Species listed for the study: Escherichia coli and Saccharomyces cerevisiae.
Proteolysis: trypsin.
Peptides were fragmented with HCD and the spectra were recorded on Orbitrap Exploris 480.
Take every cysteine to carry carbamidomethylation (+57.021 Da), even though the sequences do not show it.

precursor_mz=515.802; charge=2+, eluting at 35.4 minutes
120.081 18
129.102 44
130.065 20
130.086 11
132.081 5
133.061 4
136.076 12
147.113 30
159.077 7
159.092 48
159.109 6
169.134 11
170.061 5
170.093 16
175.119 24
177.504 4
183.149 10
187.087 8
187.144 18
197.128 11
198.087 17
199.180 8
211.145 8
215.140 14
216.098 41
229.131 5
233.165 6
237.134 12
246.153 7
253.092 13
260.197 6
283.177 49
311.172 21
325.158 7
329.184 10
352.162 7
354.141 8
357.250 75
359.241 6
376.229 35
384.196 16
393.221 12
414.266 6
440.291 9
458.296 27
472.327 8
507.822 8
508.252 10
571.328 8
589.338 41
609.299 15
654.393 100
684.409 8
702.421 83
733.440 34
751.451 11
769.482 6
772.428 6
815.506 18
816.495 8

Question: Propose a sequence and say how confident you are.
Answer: GGTLLMTPLK
Assignment confidence: near certain
Competing matches: none found

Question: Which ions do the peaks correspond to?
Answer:
702.42,y6+
357.25,y3+
129.10,y1-H2O+
589.34,y5+
216.10,b3+
147.11,y1+
458.30,y4+
311.17,b4-H2O+
815.51,y7+
198.09,b3-H2O+
130.09,y1-NH3+
329.18,b4+
440.29,y4-H2O+
571.33,y5-H2O+
684.41,y6-H2O+
260.20,y2+